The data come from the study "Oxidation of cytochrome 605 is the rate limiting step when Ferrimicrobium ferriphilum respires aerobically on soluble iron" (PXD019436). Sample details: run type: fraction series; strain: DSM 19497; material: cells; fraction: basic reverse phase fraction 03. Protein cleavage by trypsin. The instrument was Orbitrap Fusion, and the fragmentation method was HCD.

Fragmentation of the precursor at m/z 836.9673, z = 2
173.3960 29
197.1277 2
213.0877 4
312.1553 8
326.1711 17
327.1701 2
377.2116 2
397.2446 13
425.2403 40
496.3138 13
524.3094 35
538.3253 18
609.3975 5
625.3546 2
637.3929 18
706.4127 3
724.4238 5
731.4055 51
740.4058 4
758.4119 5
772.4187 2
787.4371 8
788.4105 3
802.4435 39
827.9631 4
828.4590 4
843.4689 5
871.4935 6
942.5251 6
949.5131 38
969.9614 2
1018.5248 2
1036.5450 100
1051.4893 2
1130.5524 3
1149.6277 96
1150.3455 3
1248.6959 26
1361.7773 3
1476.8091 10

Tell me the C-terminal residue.
Arginine (R)

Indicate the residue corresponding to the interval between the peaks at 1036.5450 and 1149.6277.
Here the gap is 113.0827, a match for leucine or isoleucine (L/I) with its residue mass of 113.0841.

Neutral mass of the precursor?
(m/z − 1.00728) × 2 = 1671.920 Da.

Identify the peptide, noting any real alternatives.
VPDLVISFAPASVTTR
ID confidence: 99%

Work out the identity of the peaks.
1036.55 y10
1149.63 y11
731.41 y7
425.24 b4
802.44 y8
949.51 y9
524.31 b5
1248.70 y12
538.33 PDLVI internal
637.39 b6
326.17 PDL internal
397.24 a4
496.31 a5
1476.81 y14
787.44 y15^2+
312.16 b3
942.53 b9
871.49 b8
609.40 a6
724.42 b7
828.46 p-NH3^2+
827.96 p-H2O^2+
213.09 PD internal
706.41 b7-H2O
1361.78 y13
197.13 b2
377.21 y3
625.35 PDLVIS internal
1018.52 y10-H2O

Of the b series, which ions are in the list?
b2, b3, b4, b5, b6, b7, b8 and b9.

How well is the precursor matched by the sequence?
m/z calculated: 836.9671. Resulting error: +0.3 ppm.

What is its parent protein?
Leucine-binding protein domain-containing protein (FEAC_01550, A0A0D8FY18), residues 220 to 235.